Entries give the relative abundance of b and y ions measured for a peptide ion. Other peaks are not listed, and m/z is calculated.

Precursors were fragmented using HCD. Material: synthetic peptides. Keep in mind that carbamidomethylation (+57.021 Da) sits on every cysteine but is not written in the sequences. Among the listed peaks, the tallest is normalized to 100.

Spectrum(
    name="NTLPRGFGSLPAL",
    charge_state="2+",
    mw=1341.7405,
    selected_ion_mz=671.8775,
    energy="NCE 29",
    mz_values=[132.102, 203.139, 216.098, 300.192, 329.182, 413.276, 426.235, 465.743, 507.790, 522.285, 564.332, 570.812, 582.336, 606.330, 786.426, 843.447, 917.520, 930.479, 1014.573, 1043.563, 1127.657, 1211.653],
    intensity_values=[2, 5, 8, 100, 4, 4, 1, 2, 1, 2, 1, 4, 1, 2, 2, 1, 1, 14, 22, 100, 4, 4],
    assignment=["y1", "y2", "b2", "y3", "b3", "y4", "b4", "b9^2", "y10^2", "b10^2", "y11^2", "b11^2", "b5", "b12^2", "b7", "b8", "y9", "b9", "y10", "b10", "y11", "b12"]
)

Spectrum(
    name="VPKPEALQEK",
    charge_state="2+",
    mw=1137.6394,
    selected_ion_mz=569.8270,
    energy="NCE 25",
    mz_values=[147.113, 197.128, 276.155, 325.223, 404.214, 407.719, 432.253, 471.766, 496.774, 517.298, 520.293, 551.319, 588.335, 717.378, 735.440, 814.430, 863.499, 942.525, 992.541, 1039.578],
    intensity_values=[6, 19, 4, 27, 1, 2, 1, 67, 1, 1, 86, 1, 4, 2, 2, 100, 3, 20, 7, 6],
    assignment=["y1", "b2", "y2", "b3", "y3", "y7^2", "b8^2", "y8^2", "b9^2", "y4", "y9^2", "b5", "y5", "y6", "b7", "y7", "b8", "y8", "b9", "y9"]
)

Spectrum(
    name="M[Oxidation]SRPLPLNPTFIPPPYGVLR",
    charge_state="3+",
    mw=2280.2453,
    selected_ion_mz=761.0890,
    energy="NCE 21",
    mz_values=[175.119, 349.686, 352.708, 401.235, 449.761, 463.250, 506.303, 511.776, 562.300, 601.313, 635.834, 678.887, 692.376, 704.409, 735.909, 740.903, 801.462, 811.449, 898.515, 925.492, 1011.599, 1123.593, 1158.667, 1270.661, 1356.767, 1383.745],
    intensity_values=[1, 1, 1, 4, 65, 4, 4, 2, 13, 3, 29, 10, 32, 1, 1, 3, 7, 4, 100, 17, 9, 3, 5, 7, 1, 14],
    assignment=["y1", "b6^2", "y6^2", "y7^2", "y8^2", "b8^2", "y9^2", "b9^2", "b10^2", "b5", "b11^2", "y12^2", "b12^2", "y6", "y13^2", "b13^2", "y7", "b7", "y8", "b8", "y9", "b10", "y10", "b11", "y12", "b12"]
)

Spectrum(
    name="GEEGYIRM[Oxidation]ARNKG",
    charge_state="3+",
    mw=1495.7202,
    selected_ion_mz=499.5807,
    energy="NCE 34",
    mz_values=[187.071, 204.134, 316.114, 318.177, 373.135, 424.730, 474.278, 481.272, 545.315, 562.803, 591.314, 655.835, 692.351, 720.357],
    intensity_values=[59, 2, 2, 2, 1, 6, 2, 10, 4, 10, 79, 100, 2, 2],
    assignment=["b2", "y2", "b3", "y3", "b4", "y7^2", "y4", "y8^2", "y5", "y9^2", "y10^2", "y11^2", "y6", "y12^2"]
)

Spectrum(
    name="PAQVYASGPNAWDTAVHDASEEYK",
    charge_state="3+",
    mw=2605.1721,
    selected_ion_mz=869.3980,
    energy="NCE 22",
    mz_values=[147.113, 169.097, 297.156, 310.176, 396.224, 489.712, 559.287, 630.325, 717.357, 774.378, 883.418, 916.908, 945.419, 988.935, 1024.453, 1105.985, 1155.519],
    intensity_values=[12, 12, 80, 11, 72, 11, 31, 32, 27, 14, 15, 33, 57, 71, 65, 100, 42],
    assignment=["y1", "b2", "b3", "y2", "b4", "y8^2", "b5", "b6", "b7", "b8", "b17^2", "y16^2", "y17^2", "y18^2", "y19^2", "y20^2", "y21^2"]
)

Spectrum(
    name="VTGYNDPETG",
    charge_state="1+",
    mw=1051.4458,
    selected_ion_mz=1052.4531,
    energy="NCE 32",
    mz_values=[177.087, 201.123, 258.145, 306.130, 403.182, 421.208, 518.209, 535.251, 632.252, 650.278, 747.331, 852.337, 876.373, 953.385, 977.421],
    intensity_values=[6, 17, 7, 4, 100, 6, 20, 11, 17, 23, 2, 1, 5, 1, 2],
    assignment=["y2", "b2", "b3", "y3", "y4", "b4", "y5", "b5", "y6", "b6", "b7", "y8", "b8", "y9", "b9"]
)